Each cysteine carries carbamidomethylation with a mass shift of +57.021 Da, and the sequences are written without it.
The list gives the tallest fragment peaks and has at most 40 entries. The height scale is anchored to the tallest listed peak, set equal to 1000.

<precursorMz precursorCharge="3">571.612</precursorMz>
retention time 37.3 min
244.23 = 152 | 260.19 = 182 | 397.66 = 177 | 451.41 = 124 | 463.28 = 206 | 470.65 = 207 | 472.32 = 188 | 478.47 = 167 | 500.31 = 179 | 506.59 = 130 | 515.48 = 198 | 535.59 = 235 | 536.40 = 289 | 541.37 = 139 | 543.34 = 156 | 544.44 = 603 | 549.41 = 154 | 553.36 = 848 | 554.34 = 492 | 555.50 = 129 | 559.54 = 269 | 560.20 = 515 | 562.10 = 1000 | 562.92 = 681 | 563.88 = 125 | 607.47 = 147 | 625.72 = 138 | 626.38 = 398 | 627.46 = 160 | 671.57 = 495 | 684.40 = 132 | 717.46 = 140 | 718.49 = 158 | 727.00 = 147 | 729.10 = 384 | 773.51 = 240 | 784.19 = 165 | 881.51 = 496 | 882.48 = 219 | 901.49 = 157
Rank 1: KQQDPSQQFYSTQK (confident)
PTMs: none; Theoretical neutral mass: 1711.8166 Da; Intensity explained: 33%; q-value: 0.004; Neutral mass: 1711.814 Da
Assignments:
- 451.41: y7++
- 463.28: y4
- 470.65: b8++
- 472.32: a4
- 500.31: b4
- 515.48: y8++
- 544.44: b9++
- 607.47: y10++
- 625.72: b10++
- 626.38: y5
- 627.46: y5 iso1
- 684.40: b6
- 729.10: y12++
- 773.51: y6
- 784.19: b13++ or y13-H2O++
- 901.49: y7

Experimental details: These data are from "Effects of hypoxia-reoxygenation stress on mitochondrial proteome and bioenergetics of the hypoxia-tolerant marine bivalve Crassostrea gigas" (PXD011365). Sample source (organism): Magallana gigas. The sample: material: gill mitochondria; extract: phosphoprotein-enriched mitochondrial proteins. The digestion used trypsin. The fragmentation method was CID. MS2 resolution: low (0.5 m/z tolerance).